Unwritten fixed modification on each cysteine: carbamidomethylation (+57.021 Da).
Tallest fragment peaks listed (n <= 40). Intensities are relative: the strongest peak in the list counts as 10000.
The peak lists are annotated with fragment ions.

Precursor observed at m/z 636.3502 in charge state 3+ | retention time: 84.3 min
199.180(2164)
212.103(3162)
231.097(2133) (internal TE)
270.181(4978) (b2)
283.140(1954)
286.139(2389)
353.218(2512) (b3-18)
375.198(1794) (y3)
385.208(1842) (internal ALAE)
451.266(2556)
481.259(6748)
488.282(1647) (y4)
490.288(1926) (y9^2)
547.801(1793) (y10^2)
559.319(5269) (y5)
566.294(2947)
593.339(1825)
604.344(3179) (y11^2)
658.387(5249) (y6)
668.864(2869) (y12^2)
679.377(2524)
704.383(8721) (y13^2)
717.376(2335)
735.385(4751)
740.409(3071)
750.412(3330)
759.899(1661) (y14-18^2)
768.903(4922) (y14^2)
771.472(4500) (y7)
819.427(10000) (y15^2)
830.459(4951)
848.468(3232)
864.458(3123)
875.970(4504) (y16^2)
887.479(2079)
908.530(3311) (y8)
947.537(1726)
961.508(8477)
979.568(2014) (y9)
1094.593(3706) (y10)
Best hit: [Carbamyl]-ILTEAEIDAHLVALAER, probability 0.90
Precursor mass error: +6.7 ppm
Intensity explained: 55%
Bonds covered: 14 of 16
Precursor neutral mass: 1906.029 Da
Order not fixed by the main ion series: A15-R17

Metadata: This sample is of Homo sapiens origin. Enzyme: trypsin. MS/MS fragmentation: HCD.